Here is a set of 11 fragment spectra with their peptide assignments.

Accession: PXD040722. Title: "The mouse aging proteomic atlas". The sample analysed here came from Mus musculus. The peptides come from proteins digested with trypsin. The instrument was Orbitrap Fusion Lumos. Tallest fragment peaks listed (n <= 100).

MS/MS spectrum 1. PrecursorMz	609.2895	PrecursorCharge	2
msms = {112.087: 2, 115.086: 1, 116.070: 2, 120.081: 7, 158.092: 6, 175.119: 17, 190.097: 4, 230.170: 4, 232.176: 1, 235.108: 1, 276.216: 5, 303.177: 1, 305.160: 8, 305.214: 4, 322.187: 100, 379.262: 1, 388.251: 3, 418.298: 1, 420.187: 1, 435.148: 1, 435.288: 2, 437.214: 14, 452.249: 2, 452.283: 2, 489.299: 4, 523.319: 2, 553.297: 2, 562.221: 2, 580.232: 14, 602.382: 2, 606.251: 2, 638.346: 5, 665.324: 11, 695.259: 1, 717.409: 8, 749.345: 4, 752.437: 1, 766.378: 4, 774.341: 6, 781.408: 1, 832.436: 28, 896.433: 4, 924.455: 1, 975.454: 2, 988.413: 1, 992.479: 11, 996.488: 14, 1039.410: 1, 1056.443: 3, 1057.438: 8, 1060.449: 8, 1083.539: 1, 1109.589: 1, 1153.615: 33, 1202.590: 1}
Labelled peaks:
y1 +R 175.12
y3 +GA 303.18
y5 +QC[+45.9877] 580.23
y6 +D 695.26
b1 +[+304.2071]-F 452.28
b2 +A 523.32
b3 +D 638.35
y1-NH3 158.09
y4-NH3 435.15
Imm-R-NH3 112.09
Imm-F 120.08
whole tag 305.21
Hits: {"[+304.2071]-FADQC[+45.9877]GAR": "90%"}

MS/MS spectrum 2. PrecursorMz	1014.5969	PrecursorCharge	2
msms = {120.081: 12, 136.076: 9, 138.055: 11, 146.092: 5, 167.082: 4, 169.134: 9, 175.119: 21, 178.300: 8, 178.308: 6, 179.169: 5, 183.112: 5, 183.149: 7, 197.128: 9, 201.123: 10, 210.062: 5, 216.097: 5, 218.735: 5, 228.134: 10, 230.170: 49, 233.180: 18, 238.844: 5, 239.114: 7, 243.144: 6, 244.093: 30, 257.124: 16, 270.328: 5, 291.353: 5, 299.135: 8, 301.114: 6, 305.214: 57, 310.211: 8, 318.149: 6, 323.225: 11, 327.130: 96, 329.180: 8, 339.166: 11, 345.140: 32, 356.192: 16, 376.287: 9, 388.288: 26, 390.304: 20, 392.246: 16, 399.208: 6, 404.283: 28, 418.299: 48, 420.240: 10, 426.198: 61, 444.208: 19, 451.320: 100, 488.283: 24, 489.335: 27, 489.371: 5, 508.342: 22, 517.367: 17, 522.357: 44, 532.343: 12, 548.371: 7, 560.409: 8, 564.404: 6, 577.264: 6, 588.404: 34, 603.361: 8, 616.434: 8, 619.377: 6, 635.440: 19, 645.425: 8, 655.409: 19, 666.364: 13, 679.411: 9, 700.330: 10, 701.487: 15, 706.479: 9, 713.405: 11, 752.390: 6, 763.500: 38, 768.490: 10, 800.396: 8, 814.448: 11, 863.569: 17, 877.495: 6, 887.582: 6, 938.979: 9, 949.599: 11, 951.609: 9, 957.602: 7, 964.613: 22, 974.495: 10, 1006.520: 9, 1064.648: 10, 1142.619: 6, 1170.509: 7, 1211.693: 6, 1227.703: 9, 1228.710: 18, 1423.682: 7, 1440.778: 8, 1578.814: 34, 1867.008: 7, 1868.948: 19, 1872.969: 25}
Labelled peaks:
y1 +K[+304.2071] 451.32
y2 +I 564.40
y3 +C[+45.9877] 713.41
y4 +T 814.45
y8 1142.62
y12 1440.78
b1 +[+304.2071]-I 418.30
b2 +A 489.34
b3 +V 588.40
b4 +I 701.49
b8 957.60
a1 390.30
a3 560.41
whole tag 305.21
Hits: {"[+304.2071]-IAVIGAGASGLTC[+45.9877]IK[+304.2071]": "90%"}

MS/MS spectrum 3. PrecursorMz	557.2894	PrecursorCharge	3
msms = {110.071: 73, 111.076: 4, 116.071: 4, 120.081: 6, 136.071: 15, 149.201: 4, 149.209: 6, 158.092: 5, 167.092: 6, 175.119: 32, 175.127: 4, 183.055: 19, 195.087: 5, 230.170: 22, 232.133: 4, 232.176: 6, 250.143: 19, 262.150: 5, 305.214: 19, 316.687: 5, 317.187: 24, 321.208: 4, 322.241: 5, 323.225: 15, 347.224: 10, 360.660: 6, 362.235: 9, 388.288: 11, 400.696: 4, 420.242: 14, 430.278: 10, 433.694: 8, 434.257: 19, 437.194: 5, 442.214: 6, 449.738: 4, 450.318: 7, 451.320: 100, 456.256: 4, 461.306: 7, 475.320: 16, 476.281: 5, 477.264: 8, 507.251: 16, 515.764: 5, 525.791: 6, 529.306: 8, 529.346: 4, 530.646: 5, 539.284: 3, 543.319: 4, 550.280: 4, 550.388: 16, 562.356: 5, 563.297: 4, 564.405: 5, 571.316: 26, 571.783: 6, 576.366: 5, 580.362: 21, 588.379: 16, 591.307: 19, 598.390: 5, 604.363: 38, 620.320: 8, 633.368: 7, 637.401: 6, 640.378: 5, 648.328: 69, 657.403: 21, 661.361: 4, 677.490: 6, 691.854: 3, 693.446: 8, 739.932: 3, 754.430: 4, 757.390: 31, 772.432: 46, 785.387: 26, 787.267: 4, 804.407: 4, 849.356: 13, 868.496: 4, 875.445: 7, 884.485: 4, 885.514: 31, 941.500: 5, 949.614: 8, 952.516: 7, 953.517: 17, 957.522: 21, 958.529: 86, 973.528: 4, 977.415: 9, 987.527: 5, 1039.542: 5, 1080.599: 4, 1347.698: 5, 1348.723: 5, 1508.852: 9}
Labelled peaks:
y1 +K[+304.2071] 451.32
y2 +E 580.36
y3 +L 693.45
y3 2+ 347.22
y6 2+ +C[+45.9877]EQ 550.28
b1 +[+304.2071]-E 434.26
b2 +H 571.32
b3 2+ +C[+45.9877] 360.66
b4 +E 849.36
b5 +Q 977.42
y2-H2O 562.36
a2 543.32
Imm-H 110.07
whole tag 305.21
Imm-H isotope 111.08
Hits: {"[+304.2071]-EHC[+45.9877]EQLEK[+304.2071]": "90%"}

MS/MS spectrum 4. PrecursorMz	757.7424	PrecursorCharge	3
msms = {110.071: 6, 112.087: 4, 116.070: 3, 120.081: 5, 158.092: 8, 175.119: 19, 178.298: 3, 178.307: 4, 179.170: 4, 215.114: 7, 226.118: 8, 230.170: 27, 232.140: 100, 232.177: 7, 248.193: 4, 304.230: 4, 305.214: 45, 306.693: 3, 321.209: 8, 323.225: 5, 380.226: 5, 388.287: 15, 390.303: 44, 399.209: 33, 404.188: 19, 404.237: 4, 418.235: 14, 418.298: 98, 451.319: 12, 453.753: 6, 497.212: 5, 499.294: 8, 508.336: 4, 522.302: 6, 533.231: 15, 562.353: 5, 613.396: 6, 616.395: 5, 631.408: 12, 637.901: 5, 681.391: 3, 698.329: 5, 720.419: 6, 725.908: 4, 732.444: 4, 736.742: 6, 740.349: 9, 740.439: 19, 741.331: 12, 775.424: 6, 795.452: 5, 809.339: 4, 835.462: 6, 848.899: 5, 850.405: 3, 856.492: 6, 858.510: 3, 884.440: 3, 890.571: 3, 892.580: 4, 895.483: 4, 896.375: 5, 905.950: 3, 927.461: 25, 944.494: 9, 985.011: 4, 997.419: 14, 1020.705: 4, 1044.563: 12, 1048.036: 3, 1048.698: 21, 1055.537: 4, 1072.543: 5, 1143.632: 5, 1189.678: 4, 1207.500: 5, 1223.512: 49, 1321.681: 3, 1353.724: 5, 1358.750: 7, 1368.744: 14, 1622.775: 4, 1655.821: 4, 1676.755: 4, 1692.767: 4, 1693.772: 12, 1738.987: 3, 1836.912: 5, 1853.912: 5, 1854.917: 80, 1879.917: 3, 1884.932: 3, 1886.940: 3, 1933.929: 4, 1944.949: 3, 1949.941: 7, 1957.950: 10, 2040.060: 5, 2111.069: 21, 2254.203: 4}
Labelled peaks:
y1 +R 175.12
y2 +G 232.14
y4 +GD 404.19
y5 +E 533.23
y7 +FE 809.34
y8 +S 896.38
y9 +T 997.42
y11 +PE 1223.51
y12 +K[+304.2071] 1655.82
y14 +PT 1853.91
y14 2+ 927.46
b1 +[+304.2071]-L 418.30
b3 +PT 616.40
b4 +K[+304.2071] 1048.70
b6 2+ +PE 637.90
b10 1738.99
b13 +EGD 2040.06
y1-NH3 158.09
y2-NH3 215.11
a1 390.30
a4 1020.71
internal-PTK[+304.2071]-H2O 613.40
internal-PTK[+304.2071] 631.41
Imm-R-NH3 112.09
Imm-F 120.08
whole tag 305.21
Hits: {"[+304.2071]-LPTK[+304.2071]PETSFEEGDGR": "99%"}

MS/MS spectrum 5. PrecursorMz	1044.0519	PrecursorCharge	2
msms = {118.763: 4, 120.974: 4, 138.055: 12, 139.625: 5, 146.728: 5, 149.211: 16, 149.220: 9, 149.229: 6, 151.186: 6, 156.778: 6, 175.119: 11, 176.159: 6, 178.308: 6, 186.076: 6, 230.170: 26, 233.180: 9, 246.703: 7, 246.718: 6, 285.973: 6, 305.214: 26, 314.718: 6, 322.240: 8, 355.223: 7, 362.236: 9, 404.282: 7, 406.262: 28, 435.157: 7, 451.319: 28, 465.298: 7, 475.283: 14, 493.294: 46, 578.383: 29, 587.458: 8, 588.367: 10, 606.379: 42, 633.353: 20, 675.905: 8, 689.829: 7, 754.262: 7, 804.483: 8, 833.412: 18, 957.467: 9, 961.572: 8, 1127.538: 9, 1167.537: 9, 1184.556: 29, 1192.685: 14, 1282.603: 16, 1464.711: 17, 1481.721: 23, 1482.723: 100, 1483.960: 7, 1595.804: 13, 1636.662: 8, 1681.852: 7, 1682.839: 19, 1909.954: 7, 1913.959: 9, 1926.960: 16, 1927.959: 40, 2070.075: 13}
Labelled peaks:
y1 +R 175.12
y11 1127.54
y12 +G 1184.56
y15 +PTV 1481.72
y17 +SL 1681.85
b1 +[+304.2071]-T 406.26
b2 +S 493.29
b3 +L 606.38
b5 +PT 804.48
y12-NH3 1167.54
y15-NH3 1464.71
b2-H2O 475.28
b3-H2O 588.37
a2 465.30
a3 578.38
whole tag 305.21
Hits: {"[+304.2071]-TSLPTVGPSGLYSSSSSR": "90%"}

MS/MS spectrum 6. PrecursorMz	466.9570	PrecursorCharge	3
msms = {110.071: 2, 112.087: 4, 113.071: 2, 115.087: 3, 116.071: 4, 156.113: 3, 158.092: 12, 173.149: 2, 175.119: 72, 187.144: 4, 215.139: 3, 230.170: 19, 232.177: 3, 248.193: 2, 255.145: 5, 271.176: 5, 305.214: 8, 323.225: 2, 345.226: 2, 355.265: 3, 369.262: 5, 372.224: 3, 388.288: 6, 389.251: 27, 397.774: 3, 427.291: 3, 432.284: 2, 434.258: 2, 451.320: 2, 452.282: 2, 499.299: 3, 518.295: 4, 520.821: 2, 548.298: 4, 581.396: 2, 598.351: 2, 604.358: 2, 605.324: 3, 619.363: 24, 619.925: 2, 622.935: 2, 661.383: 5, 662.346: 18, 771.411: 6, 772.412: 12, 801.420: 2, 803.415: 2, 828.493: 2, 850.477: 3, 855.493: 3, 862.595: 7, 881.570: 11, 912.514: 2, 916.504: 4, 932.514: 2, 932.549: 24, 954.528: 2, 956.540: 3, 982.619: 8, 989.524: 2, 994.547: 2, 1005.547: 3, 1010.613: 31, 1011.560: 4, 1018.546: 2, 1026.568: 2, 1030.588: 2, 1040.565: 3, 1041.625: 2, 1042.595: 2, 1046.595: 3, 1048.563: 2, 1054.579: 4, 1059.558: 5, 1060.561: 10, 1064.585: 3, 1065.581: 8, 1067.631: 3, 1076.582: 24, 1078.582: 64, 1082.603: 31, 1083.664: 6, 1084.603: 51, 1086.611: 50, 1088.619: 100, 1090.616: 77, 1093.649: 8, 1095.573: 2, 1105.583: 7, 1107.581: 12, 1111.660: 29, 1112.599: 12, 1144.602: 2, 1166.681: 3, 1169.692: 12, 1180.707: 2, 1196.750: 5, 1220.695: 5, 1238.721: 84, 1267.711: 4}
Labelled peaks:
y1 +R 175.12
y3 +TL 389.25
y4 +E 518.30
y5 +S 605.32
y6 +G 662.35
b1 2+ +[+304.2071]-K[+304.2071] 369.26
b2 2+ +G 397.77
b3 +S 881.57
b4 +E 1010.61
b5 +T 1111.66
y1-NH3 158.09
y2-NH3 271.18
y3-NH3 372.22
b3-H2O 2+ 432.28
b5-H2O 1093.65
b6-NH3 2+ 604.36
a4 982.62
a5 1083.66
Imm-R-NH3 112.09
whole tag 305.21
Hits: {"[+304.2071]-K[+304.2071]GSETLR": "99%"}

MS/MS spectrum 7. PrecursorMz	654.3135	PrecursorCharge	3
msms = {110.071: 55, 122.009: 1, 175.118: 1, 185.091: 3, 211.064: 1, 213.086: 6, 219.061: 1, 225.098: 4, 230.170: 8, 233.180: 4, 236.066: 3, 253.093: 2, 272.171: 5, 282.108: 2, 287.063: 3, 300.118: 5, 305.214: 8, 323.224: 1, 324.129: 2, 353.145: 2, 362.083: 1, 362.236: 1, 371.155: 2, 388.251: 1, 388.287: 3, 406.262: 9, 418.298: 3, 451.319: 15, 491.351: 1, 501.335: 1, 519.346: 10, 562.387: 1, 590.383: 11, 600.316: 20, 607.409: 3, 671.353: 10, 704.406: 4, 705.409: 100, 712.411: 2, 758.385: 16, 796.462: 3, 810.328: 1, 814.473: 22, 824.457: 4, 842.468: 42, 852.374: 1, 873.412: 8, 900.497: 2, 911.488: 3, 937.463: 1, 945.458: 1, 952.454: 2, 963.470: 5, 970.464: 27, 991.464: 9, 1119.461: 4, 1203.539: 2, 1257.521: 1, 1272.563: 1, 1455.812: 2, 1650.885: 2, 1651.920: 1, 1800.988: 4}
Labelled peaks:
y1 +K[+304.2071] 451.32
y2 +C[+45.9877] 600.32
y3 +A 671.35
y4 +S 758.39
y5 +D 873.41
y6 +P 970.46
y7 +C[+45.9877] 1119.46
b1 +[+304.2071]-T 406.26
b2 +I 519.35
b3 +A 590.38
b4 +D 705.41
b5 +H 842.47
b6 +C[+45.9877] 991.46
b8 +PD 1203.54
y6-H2O 952.45
b2-H2O 501.34
b5-H2O 824.46
b9-H2O 1272.56
a2 491.35
a3 562.39
a5 814.47
a6 963.47
internal-PD-CO 185.09
internal-PD 213.09
internal-DH-CO 225.10
internal-DH 253.09
internal-PDS-H2O 282.11
internal-HC[+45.9877] 287.06
internal-PDS 300.12
internal-ADH 324.13
internal-C[+45.9877]PD 362.08
internal-PDSA 371.16
Imm-H 110.07
whole tag 305.21
Hits: {"[+304.2071]-TIADHC[+45.9877]PDSAC[+45.9877]K[+304.2071]": "90%"}

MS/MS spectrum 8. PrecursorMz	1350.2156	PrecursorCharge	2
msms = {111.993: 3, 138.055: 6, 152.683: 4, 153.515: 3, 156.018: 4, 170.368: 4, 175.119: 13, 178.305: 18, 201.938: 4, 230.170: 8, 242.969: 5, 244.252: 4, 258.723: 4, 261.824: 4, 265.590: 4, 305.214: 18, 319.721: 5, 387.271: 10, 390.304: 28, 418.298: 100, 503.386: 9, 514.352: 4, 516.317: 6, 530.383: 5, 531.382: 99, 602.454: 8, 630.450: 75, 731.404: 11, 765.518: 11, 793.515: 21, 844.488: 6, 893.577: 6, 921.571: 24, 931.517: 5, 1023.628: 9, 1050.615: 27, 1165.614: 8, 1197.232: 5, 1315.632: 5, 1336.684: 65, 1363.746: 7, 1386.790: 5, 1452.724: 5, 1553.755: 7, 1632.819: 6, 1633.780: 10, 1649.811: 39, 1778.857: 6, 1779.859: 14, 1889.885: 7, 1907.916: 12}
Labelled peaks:
y1 +R 175.12
y3 +VL 387.27
y4 +E 516.32
y6 +SQ 731.40
y7 +L 844.49
y8 +S 931.52
y10 +SF 1165.61
y12 +GN 1336.68
y15 +PTD 1649.81
y16 +E 1778.86
b1 +[+304.2071]-L 418.30
b2 +I 531.38
b3 +V 630.45
b4 +Y 793.52
b5 +Q 921.57
b6 +E 1050.62
b9 +PTD 1363.75
y17-NH3 1889.89
a1 390.30
a2 503.39
a3 602.45
a4 765.52
a5 893.58
whole tag 305.21
Hits: {"[+304.2071]-LIVYQEPTDGNSFSLSQEVLR": "99%"}

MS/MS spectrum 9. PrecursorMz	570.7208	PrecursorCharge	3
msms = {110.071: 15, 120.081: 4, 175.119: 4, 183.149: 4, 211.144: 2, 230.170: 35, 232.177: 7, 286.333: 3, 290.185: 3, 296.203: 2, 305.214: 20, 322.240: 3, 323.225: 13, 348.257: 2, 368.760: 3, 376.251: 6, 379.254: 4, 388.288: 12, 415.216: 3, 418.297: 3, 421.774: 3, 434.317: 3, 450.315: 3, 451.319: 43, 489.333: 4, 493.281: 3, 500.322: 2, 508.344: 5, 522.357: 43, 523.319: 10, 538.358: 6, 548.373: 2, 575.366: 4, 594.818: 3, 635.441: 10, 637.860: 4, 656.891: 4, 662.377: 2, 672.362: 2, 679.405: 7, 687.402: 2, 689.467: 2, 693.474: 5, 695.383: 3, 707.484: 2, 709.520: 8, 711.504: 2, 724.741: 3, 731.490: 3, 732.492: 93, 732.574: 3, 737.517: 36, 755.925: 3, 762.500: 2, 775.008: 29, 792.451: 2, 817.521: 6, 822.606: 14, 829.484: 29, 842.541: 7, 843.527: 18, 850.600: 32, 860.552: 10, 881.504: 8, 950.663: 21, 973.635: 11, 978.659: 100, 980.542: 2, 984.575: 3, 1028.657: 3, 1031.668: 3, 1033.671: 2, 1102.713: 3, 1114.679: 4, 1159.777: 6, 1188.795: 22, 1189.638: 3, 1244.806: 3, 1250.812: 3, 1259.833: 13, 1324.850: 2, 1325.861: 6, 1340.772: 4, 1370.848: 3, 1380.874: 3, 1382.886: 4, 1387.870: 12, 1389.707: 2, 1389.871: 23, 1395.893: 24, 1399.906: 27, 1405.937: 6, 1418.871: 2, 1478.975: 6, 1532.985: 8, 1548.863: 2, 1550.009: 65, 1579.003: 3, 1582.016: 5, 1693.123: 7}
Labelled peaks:
y1 +K[+304.2071] 451.32
y2 +A 522.36
y3 +L 635.44
y4 +P 732.49
y5 +Q 860.55
y6 +I 973.64
b1 +[+304.2071]-K[+304.2071] 737.52
b2 +I 850.60
b3 +Q 978.66
b4 2+ +P 538.36
b5 +L 1188.80
b6 +A 1259.83
y5-NH3 843.53
a1 709.52
a2 822.61
a3 950.66
internal-PL-CO 183.15
internal-PL 211.14
whole tag 305.21
Hits: {"[+304.2071]-K[+304.2071]IQPLAK[+304.2071]": "99%"}

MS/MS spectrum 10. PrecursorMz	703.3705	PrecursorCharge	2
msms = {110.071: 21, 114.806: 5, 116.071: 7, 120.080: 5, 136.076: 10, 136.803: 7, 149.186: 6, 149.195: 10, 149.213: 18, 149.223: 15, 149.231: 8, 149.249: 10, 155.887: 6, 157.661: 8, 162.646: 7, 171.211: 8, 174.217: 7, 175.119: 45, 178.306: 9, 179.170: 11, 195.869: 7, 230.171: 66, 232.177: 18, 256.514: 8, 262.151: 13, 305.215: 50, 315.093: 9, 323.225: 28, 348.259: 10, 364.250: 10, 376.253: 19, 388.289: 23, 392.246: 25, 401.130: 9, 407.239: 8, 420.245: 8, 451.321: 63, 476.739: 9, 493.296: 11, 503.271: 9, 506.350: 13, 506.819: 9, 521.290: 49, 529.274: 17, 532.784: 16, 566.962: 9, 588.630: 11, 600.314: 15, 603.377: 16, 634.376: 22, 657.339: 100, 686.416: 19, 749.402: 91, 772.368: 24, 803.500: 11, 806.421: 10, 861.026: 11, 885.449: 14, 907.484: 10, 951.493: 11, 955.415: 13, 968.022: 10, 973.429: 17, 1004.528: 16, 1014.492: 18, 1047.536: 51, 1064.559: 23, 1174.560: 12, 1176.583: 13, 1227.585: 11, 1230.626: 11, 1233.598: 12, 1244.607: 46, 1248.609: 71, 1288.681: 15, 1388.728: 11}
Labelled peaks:
y1 +K[+304.2071] 451.32
y2 +C[+45.9877] 600.31
y3 +G 657.34
y4 +D 772.37
y5 +I 885.45
y6 +E 1014.49
b1 +[+304.2071]-S 392.25
b2 +E 521.29
b3 +I 634.38
b4 +D 749.40
b5 +G 806.42
b6 +C[+45.9877] 955.42
a1 364.25
a2 493.30
whole tag 305.22
Hits: {"[+304.2071]-SEIDGC[+45.9877]K[+304.2071]": "90%"}

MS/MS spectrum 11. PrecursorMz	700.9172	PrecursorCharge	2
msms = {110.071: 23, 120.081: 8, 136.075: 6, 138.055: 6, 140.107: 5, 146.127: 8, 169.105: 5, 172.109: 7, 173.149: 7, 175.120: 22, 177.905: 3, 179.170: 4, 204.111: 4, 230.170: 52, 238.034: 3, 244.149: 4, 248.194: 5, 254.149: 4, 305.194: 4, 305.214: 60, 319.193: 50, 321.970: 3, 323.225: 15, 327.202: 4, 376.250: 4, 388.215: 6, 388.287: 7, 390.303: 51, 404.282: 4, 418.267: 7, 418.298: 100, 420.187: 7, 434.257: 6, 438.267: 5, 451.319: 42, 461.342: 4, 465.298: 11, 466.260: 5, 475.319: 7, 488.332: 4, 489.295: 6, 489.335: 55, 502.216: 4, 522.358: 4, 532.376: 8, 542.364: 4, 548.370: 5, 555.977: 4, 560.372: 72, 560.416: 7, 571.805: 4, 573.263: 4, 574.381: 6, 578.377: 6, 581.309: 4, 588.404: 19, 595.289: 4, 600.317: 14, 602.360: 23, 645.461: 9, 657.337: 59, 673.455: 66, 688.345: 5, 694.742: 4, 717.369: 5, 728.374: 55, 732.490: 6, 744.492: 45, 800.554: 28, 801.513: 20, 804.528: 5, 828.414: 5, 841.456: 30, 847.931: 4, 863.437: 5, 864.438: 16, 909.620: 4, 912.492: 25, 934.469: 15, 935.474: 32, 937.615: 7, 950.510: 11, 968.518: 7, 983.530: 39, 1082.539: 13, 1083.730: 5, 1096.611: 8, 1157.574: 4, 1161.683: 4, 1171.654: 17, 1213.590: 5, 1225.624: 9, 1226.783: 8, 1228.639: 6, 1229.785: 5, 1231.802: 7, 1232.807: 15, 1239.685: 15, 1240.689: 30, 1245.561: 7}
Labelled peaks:
y1 +K[+304.2071] 451.32
y2 +C[+45.9877] 600.32
y3 +G 657.34
y4 +A 728.37
y5 +L 841.46
y6 +A 912.49
y7 +A 983.53
b1 +[+304.2071]-I 418.30
b2 +A 489.34
b3 +A 560.37
b4 +L 673.46
b5 +A 744.49
b6 +G 801.51
b7 +C[+45.9877] 950.51
b3-H2O 542.36
a1 390.30
a2 461.34
a3 532.38
a4 645.46
internal-AALA 327.20
whole tag 305.21
Hits: {"[+304.2071]-IAALAGC[+45.9877]K[+304.2071]": "90%"}